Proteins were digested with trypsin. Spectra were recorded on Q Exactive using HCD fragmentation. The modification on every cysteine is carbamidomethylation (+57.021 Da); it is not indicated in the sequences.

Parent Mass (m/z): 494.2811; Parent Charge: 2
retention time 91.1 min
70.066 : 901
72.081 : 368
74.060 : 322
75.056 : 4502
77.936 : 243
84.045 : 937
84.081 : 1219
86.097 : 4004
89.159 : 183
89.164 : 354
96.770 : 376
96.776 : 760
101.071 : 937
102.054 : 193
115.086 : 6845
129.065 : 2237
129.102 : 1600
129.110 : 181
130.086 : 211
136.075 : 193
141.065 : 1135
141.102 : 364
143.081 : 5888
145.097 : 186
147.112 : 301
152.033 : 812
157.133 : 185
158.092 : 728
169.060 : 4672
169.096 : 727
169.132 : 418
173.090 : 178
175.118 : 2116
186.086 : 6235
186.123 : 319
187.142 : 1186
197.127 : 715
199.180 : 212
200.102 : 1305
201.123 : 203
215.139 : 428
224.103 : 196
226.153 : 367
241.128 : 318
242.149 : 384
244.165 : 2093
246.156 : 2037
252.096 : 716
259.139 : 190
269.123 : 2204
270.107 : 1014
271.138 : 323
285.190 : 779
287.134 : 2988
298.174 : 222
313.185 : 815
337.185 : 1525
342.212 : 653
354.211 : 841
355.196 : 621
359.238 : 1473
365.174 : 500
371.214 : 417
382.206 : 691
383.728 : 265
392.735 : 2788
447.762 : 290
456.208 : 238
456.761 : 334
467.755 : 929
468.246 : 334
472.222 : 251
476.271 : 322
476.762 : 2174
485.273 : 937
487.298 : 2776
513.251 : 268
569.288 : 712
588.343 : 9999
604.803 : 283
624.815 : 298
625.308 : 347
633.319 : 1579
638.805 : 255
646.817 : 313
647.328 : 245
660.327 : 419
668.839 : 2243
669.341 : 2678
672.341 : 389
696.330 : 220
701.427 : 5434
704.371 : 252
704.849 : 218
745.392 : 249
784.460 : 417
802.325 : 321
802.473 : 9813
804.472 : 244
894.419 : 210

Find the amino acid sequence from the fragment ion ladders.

The precursor's neutral mass is 986.548 Da, given m/z 494.2811 and charge 2+.

The y series is read from the C-terminus and starts from water plus a proton (19.018):
y1 175.118: +156.100 = R
y2 246.156: +71.038 = A
y3 359.238: +113.082 = L/I
y4 487.298: +128.060 = Q
y5 588.343: +101.045 = T
y6 701.427: +113.084 = L/I
y7 802.473: +101.046 = T
From: last y ion; to: whole peptide (MH+); difference: 185.08 = possibly A + N, or G + Q (order not shown)

b ladder, starting at 1.007 for a proton, read from the N-terminus:
b2 186.086: +185.079 = possibly A + N, or G + Q (order not shown)
b3 287.134: +101.048 = T

That gives <185.079>TLTQLAR; these steps do not settle the rest. Leu and Ile weigh the same, so both are written L.

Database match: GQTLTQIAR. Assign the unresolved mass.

GQ weighs 185.080, for the gap of 185.079.
Its calculated mass is 986.551 Da, and the precursor gives 986.548.

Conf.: 99%
Interpreted peaks:
y5: 588.34
y7: 802.47
b2: 186.09
y6: 701.43
b2-NH3: 169.06
immonium L/I: 86.10
b3: 287.13
y7-H2O++: 392.74
y4: 487.30
b3-H2O: 269.12
y1: 175.12
y2: 246.16
y3: 359.24
TL-CO internal: 187.14
b3-NH3: 270.11
immonium Q-NH3: 84.05
immonium Q: 101.07
prec-H2O++: 485.27
QIA internal: 313.19
a2: 158.09
TL-H2O internal: 197.13
b4-H2O: 382.21
y3-NH3: 342.21
TL internal: 215.14
y7-H2O: 784.46
QI internal: 242.15
y8-H2O++: 456.76
immonium T: 74.06
a3: 259.14